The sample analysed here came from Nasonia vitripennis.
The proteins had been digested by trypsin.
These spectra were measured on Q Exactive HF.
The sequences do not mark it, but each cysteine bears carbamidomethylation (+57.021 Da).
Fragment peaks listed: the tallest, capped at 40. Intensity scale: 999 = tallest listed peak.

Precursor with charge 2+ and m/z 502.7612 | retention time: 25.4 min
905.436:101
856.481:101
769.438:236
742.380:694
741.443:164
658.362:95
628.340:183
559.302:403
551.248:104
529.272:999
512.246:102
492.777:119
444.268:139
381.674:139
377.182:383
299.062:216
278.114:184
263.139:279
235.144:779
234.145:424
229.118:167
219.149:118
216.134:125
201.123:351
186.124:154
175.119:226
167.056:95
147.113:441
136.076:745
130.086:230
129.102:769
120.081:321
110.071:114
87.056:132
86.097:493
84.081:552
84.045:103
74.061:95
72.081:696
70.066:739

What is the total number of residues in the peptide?
The peptide has 8 residues.

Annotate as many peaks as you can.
{"529.27": "y4", "235.14": "a2", "136.08": "imm Y", "70.07": "imm P", "72.08": "imm V", "742.38": "y6", "377.18": "b3", "263.14": "b2", "175.12": "y1", "278.11": "int YN", "628.34": "y5", "87.06": "imm N", "84.05": "imm E-H2O", "512.25": "y4-NH3"}

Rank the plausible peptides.
VYNVPQER (confident)